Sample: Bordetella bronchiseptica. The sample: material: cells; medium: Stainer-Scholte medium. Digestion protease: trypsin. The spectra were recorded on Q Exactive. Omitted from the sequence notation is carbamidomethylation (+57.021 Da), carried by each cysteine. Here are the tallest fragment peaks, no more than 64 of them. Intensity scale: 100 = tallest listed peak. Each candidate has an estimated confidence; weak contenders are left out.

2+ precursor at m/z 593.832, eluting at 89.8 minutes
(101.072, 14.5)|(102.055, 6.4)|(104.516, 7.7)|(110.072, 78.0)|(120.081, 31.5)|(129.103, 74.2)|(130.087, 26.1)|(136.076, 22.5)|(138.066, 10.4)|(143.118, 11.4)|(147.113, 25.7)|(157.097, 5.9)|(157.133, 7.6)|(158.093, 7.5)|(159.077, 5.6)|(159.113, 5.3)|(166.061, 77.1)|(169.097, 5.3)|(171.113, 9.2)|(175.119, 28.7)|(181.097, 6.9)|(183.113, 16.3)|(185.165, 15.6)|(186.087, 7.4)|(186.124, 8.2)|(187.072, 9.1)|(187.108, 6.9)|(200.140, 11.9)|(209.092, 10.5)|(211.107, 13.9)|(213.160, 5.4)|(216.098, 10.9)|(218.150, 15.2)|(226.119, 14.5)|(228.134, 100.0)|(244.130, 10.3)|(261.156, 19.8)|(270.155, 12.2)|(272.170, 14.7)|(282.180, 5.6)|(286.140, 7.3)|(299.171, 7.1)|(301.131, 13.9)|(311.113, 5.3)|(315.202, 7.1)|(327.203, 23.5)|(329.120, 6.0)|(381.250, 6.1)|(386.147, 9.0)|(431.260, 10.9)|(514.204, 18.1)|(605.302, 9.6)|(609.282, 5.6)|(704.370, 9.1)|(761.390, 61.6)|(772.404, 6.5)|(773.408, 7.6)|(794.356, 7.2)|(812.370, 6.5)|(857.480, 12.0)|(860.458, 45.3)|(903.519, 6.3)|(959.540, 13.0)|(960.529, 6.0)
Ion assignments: 175.119: y1 +R | 605.302: y5 | 704.370: y6 +V | 761.390: y7 +G | 860.458: y8 +V | 228.134: b2 +LN | 327.203: b3 +V | 158.093: y1-NH3 | 211.107: b2-NH3 | 200.140: a2 | 101.072: Q immonium
Top candidate: LNVVGVNTQSR
Conf.: 0.99
Modified residues: none
Elemental formula: C49H87N17O17
Monoisotopic mass: 1185.6466 Da
Intensity explained: 30%
Observed mass: 1185.649 Da